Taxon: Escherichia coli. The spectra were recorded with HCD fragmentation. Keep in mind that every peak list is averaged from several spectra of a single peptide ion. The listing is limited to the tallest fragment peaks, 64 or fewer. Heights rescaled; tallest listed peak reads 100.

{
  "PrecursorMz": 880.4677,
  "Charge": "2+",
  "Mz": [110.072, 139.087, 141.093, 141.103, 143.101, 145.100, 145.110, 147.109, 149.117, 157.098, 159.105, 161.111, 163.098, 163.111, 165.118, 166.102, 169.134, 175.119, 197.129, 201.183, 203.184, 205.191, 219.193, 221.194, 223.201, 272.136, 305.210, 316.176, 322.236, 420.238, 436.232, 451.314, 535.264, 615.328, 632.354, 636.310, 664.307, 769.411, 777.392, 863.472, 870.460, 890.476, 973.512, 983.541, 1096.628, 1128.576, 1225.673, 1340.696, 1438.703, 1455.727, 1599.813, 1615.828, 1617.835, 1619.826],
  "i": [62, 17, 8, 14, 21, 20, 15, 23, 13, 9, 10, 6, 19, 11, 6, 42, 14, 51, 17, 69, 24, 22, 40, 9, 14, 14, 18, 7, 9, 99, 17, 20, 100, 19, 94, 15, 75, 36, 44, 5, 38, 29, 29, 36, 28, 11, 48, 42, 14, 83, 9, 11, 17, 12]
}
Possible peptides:
- [iTRAQ8plex]-DDEILTHPVFNR - near certain
Molecular formula: C71[13C]7H122N21[15N]O24; Monoisotopic mass: 1758.9208 Da; Taxon: Escherichia coli
Explained peaks:
y1 +R 175.12
y3 +FN 436.23
y5 +PV 632.35
y6 +H 769.41
y7 +T 870.46
y8 +L 983.54
y9 +I 1096.63
y11 +DE 1340.70
b1 +[iTRAQ8plex]-D 420.24
b2 +D 535.26
b3 +E 664.31
b4 +I 777.39
b5 +L 890.48
b7 +TH 1128.58
y2-NH3 272.14
y5-NH3 615.33
b6-H2O 973.51
a3 636.31
PV-CO internal 169.13
PV internal 197.13
imm. H 110.07
tag ion 305.21